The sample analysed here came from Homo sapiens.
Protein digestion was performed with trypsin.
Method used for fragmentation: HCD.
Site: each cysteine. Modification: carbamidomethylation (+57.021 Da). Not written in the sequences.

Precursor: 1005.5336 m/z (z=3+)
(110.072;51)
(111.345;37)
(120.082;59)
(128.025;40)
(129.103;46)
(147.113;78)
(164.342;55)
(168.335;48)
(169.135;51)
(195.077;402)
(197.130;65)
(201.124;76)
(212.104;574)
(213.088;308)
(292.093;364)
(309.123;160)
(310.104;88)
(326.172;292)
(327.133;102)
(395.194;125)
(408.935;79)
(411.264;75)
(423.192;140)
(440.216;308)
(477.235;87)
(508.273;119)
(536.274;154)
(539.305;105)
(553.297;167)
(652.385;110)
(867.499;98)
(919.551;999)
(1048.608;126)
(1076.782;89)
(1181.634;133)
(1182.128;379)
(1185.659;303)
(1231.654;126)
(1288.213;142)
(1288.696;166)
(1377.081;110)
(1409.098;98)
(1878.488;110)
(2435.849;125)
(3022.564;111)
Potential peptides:
1. NPDILVGEN[Deamidated]DLTALSYLHEPAVLHNLR | about even
2. NPDILVGENDLTALSYLHEPAVLHNLR via the M+1 peak | less likely
Marked peaks, taking the likeliest candidate:
110.072	Imm-H
195.077	b2-NH3
201.124	LS internal
212.104	b2
213.088	PD internal
309.123	b3-H2O
310.104	b3-NH3
326.172	PDI internal
327.133	b3
423.192	b4-NH3
440.216	b4
536.274	b5-NH3
539.305	y4
553.297	b5
652.385	y5
919.551	y8
1048.608	y9
1182.128	y21++
1185.659	y10
1231.654	y22++